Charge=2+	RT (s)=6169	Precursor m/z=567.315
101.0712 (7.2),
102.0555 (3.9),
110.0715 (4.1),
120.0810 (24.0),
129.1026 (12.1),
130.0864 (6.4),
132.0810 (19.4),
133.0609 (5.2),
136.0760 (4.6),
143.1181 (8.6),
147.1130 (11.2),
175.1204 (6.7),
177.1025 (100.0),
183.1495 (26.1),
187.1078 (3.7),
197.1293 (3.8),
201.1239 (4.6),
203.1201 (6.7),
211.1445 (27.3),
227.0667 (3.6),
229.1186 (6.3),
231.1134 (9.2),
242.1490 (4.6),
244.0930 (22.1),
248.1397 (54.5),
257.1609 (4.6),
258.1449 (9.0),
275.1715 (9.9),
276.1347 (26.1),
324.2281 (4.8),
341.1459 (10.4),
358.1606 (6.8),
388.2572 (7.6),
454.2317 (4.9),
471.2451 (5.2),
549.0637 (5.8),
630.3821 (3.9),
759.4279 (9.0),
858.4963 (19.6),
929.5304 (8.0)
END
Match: [+57.0215]-FAVEEIIQK
Chance of being right: 85%
Formula: C52H84N12O16
Intensity explained: 66%
Bonds covered: 7 of 8
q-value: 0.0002
Protein match: Latexin (LXN, Q9BS40)
Residues: 56-64
Precursor neutral mass: 1132.615 Da
Annotation: 177.1025: a1+; 248.1397: a2+; 276.1347: b2+; 120.0810: immonium F; 858.4963: y7+; 129.1026: y1-H2O+; 147.1130: y1+; 275.1715: y2+; 258.1449: y2-NH3+; 759.4279: y6+; 929.5304: y8+; 388.2572: y3+; 101.0712: immonium Q; 358.1606: int VEE; 130.0864: y1-NH3+; 229.1186: int VE; 471.2451: int VEEI; 242.1490: int IQ; 257.1609: y2-H2O+; 201.1239: int VE-CO; 630.3821: y5+; 102.0555: immonium E

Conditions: Sample source (organism): Homo sapiens. The study evaluates tape stripping of the stratum corneum as a non-invasive way to profile the skin proteome in actinic keratosis. Tape strips from lesional and normal skin of five patients were analysed by label-free LC-MS/MS, each in two technical replicate injections. The proteins had been digested by trypsin. MS/MS on Q Exactive, fragmentation by HCD.